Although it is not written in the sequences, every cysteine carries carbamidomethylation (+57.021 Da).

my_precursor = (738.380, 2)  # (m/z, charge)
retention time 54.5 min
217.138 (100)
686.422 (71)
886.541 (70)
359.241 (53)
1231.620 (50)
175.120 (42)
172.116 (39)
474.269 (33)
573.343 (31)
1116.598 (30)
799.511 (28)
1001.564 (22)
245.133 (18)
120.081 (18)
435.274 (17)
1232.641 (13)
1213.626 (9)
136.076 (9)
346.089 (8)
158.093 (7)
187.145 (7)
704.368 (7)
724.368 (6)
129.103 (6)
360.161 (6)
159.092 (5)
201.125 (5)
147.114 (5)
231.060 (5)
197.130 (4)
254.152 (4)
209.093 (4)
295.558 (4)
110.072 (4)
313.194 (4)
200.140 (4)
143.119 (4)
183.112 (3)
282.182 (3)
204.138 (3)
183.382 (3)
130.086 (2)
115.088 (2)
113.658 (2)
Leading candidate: MLDN[Deamidated]DSILVDAIR, 99%
PTMs: deamidation on N4; Monoisotopic mass: 1474.7337 Da; Share of listed intensity explained: 77%; Cleavages seen: 10 of 12; From protein: CCR4-NOT transcription complex subunit 3 (CNOT3, O75175); Location: 189-201; Taxon: Homo sapiens; Precursor neutral mass: 1474.745 Da
Fragment annotation:
217.138 (100) a2
686.422 (71) y6
886.541 (70) y8
359.241 (53) y3
1231.620 (50) y11
175.120 (42) y1
172.116 (39) ?
474.269 (33) y4
573.343 (31) y5
1116.598 (30) y10
799.511 (28) y7
1001.564 (22) y9
245.133 (18) b2
120.081 (18) ?
435.274 (17) ?
1232.641 (13) ?
1213.626 (9) y11-H2O
136.076 (9) ?
346.089 (8) internal DN[Deamidated]D
158.093 (7) y1-NH3
187.145 (7) ?
704.368 (7) ?
724.368 (6) ?
129.103 (6) ?
360.161 (6) b3
159.092 (5) ?
201.125 (5) internal SI
147.114 (5) ?
231.060 (5) internal DN[Deamidated]
197.130 (4) ?
254.152 (4) ?
209.093 (4) ?
295.558 (4) ?
110.072 (4) ?
313.194 (4) ?
200.140 (4) ?
143.119 (4) ?
183.112 (3) internal SI-H2O
282.182 (3) ?
204.138 (3) ?
183.382 (3) ?
130.086 (2) ?
115.088 (2) ?
113.658 (2) ?

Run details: Source organism: Homo sapiens. Digested with trypsin. Fragmentation: HCD.